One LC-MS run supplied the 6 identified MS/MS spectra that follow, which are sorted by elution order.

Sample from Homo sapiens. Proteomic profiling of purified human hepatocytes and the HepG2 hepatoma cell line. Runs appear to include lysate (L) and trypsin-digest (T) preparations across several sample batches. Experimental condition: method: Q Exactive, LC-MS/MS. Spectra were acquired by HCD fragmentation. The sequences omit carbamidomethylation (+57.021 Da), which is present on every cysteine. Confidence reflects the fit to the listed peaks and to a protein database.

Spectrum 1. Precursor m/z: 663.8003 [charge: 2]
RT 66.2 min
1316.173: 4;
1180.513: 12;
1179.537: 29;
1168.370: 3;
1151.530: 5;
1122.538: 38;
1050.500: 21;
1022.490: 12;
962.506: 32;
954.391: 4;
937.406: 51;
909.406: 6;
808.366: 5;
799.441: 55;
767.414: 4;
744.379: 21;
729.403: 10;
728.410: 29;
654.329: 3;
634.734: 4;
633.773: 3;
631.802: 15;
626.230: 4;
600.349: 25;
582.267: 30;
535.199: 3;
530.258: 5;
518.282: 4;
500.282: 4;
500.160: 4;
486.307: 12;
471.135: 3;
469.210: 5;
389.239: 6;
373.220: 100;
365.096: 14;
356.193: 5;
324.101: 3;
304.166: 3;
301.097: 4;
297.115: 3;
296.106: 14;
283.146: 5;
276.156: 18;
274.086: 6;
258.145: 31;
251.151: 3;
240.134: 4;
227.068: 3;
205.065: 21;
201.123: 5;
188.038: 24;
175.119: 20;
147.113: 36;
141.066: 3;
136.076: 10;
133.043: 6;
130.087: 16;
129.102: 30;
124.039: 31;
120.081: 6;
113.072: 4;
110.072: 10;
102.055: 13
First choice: GM[Oxidation]CYAQNIPTR (prob. 99%)
Assigned peaks:
imm(C(cam)) 133.04
imm(Y) 136.08
b2-CH4SO 141.07
y1 175.12
b2 205.07
b3-CH4SO 301.10
y3-NH3 356.19
b3 365.10
y3 373.22
y4 486.31
b5-CH4SO 535.20
y5 600.35
prec-CH4SO++ 631.80
y6 728.41
y7 799.44
b8 954.39
y8 962.51
y9 1122.54

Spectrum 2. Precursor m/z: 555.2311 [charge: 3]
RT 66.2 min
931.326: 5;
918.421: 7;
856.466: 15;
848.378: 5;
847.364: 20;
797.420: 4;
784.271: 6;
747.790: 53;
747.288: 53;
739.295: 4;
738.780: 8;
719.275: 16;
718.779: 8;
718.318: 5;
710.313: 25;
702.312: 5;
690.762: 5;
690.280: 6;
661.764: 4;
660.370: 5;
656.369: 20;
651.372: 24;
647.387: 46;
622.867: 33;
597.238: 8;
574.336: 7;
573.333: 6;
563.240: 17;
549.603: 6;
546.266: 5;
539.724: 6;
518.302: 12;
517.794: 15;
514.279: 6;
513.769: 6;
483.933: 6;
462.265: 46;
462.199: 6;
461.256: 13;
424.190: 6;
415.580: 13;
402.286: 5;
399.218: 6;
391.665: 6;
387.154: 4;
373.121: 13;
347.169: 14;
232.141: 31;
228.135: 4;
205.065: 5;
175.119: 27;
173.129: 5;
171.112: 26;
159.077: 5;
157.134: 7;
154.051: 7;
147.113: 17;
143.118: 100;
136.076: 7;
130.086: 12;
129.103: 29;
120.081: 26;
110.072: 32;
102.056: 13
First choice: GLGGGEDCAHFTDDGR (prob. 99%)
Assigned peaks:
imm(E) 102.06
imm(H) 110.07
imm(F) 120.08
a2 143.12
b2 171.11
y1 175.12
b3 228.14
y2 232.14
y3 347.17
y7++ 424.19
y4 462.20
y9++ 539.72
y5 563.24
y10++ 597.24
y11++ 661.76
y12++ 690.28
y6 710.31
y13++ 718.78
y14-NH3++ 738.78
y14++ 747.29
y14++ 13C 747.79
y7 847.36
y8 918.42

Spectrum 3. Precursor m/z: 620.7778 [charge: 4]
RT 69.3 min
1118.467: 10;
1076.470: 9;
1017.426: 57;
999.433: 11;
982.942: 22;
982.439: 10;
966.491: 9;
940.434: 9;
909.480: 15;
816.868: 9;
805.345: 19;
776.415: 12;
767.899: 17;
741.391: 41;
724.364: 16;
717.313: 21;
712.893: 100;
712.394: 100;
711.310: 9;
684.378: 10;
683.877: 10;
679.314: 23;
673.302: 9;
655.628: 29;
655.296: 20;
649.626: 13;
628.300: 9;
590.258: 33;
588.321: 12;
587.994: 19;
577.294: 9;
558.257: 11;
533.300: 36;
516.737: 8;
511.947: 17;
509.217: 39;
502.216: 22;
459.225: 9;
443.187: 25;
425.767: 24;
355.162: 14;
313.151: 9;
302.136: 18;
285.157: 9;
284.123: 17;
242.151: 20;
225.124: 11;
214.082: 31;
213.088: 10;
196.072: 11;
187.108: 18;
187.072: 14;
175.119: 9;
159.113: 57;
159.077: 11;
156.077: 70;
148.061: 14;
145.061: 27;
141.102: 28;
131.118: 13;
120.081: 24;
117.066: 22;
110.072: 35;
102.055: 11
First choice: GSSVDAPPRPCHTTPDSQFGTEH (prob. 90%)
Assigned peaks:
imm(E) 102.06
imm(H) 110.07
a2 117.07
imm(F) 120.08
b2 145.06
y1 156.08
b3-H2O 214.08
internal DAP 284.12
internal SVD 302.14
b4-H2O 313.15
y4 443.19
y9++ 509.22
y5 590.26
y17+++ 655.30
y17+++ 13C 655.63
b13-NH3++ 673.30
y19+++ 717.31
y7 805.35
y17++ 982.44
y17++ 13C 982.94
y9 1017.43
y10 1118.47

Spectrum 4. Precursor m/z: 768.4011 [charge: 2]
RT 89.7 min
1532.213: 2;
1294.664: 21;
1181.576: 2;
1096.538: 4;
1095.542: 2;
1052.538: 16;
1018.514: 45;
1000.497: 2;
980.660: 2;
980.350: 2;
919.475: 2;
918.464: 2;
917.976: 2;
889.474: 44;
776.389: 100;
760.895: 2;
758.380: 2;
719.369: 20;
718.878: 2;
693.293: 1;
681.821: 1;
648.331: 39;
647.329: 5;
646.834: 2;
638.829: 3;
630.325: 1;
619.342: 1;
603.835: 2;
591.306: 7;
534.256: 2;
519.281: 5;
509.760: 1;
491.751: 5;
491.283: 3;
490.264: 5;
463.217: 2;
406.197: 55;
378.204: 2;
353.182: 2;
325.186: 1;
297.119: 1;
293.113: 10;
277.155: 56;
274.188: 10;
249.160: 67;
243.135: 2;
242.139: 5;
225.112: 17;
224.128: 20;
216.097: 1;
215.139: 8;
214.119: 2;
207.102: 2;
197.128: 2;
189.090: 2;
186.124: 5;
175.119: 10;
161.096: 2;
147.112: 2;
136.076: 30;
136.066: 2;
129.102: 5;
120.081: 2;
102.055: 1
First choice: [Acetyl]-AKLYEIGAGTSEVR (prob. 90%)
Assigned peaks:
imm(E) 102.06
imm(Y) 136.08
y1 175.12
internal EI-CO 215.14
internal EI 243.14
internal LY-CO 249.16
y2 274.19
internal LY 277.16
internal YE 293.11
internal LYE 406.20
internal YEIG 463.22
y4 490.26
y10++ 509.76
internal LYEI 519.28
y5 591.31
y12-H2O++ 638.83
y6 648.33
y7 719.37
y8-H2O 758.38
y8 776.39
y9 889.47
y10-H2O 1000.50
y10 1018.51
y11 1181.58
y12 1294.66

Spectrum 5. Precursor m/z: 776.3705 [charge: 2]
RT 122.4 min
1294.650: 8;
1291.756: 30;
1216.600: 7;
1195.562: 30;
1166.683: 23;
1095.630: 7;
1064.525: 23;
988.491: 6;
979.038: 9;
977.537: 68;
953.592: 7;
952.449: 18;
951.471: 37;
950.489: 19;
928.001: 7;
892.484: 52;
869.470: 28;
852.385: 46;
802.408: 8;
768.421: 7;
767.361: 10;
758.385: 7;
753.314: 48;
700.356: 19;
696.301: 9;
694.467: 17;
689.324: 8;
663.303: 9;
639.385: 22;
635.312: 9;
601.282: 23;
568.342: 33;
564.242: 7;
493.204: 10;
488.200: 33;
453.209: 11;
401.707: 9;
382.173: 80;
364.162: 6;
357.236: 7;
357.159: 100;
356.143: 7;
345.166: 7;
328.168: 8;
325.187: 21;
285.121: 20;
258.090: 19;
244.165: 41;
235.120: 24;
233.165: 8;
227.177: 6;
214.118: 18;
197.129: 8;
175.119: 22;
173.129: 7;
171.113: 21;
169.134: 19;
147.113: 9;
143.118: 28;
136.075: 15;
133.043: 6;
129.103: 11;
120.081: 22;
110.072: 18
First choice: CPVMLVVGDQAPHE (prob. 99%)
Assigned peaks:
imm(H) 110.07
a1 133.04
internal PV-CO 169.13
internal PV 197.13
internal PH 235.12
b2 258.09
y2 285.12
internal PVM 328.17
b3 357.16
y3-H2O 364.16
y3 382.17
y4 453.21
b4 488.20
y5-NH3 564.24
b5 601.28
y6 696.30
b6 700.36
y7 753.31
prec-H2O++ 767.36
y8 852.39
y9 951.47
y10 1064.53
y11 1195.56
y12 1294.65

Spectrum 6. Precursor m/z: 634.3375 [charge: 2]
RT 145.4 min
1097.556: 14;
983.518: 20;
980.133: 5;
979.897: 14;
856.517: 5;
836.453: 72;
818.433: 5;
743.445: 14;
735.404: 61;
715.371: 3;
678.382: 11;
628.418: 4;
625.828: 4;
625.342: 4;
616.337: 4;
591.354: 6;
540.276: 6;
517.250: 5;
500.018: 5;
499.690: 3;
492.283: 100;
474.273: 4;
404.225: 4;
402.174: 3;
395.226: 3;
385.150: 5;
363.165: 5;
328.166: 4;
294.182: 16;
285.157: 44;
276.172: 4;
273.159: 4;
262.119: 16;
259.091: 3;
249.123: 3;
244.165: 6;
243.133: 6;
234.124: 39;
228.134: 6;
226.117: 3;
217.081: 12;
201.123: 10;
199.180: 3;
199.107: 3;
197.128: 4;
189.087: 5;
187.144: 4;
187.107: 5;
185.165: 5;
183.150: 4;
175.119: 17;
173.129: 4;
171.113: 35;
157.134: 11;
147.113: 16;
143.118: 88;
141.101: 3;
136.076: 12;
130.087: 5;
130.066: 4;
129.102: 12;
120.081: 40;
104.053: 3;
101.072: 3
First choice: GINFTGSVPTFK (prob. 99%)
Assigned peaks:
imm(F) 120.08
y1-H2O 129.10
y1-NH3 130.09
a2 143.12
y1 147.11
b2 171.11
internal SV 187.11
internal VP 197.13
internal PT 199.11
internal IN 228.13
internal NF-CO 234.12
internal FT 249.12
internal NF 262.12
y2-H2O 276.17
b3 285.16
y2 294.18
internal NFT 363.17
y3 395.23
y4-H2O 474.27
y4 492.28
y10-H2O++ 540.28
y5 591.35
prec-NH3++ 625.83
y6 678.38
y7 735.40
y8-H2O 818.43
y8 836.45
y9 983.52
y10 1097.56